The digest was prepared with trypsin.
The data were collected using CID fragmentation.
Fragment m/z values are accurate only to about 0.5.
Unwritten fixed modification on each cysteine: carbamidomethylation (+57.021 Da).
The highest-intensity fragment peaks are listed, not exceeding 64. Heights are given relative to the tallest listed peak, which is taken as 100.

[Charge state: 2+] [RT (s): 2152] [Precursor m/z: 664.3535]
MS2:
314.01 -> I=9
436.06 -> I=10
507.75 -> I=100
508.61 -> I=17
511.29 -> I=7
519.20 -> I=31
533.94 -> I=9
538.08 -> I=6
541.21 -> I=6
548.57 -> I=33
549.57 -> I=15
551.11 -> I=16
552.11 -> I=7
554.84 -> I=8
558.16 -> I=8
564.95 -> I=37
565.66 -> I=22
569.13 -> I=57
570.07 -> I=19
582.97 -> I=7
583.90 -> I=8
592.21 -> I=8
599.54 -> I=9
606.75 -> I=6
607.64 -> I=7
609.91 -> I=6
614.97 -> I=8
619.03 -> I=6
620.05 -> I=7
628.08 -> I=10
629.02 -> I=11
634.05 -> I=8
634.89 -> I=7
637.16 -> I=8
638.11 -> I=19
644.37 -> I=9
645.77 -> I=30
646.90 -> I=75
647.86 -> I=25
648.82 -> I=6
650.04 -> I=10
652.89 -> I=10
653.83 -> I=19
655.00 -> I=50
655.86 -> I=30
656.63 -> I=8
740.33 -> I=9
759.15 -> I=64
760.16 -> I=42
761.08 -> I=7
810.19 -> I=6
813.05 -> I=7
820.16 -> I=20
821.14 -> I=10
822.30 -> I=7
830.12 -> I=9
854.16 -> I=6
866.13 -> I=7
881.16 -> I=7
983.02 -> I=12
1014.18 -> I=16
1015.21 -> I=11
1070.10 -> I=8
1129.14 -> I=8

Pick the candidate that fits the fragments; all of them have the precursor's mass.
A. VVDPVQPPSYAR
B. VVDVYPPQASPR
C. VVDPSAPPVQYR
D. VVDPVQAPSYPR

It is C, VVDPSAPPVQYR. b and y ions matched in the spectrum: 7 for A, 8 for B, 10 for C and 8 for D.

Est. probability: 98%
Interpreted peaks: 507.75 (y9++); 759.15 (y6+); 569.13 (b6+); 655.00 (prec-H2O++); 564.95 (y4+); 570.07 (b6+ isotope); 1014.18 (y9+); 551.11 (b6-H2O+); 1015.21 (y9+ isotope); 314.01 (b3+); 830.12 (y7+); 552.11 (b6-H2O+ isotope)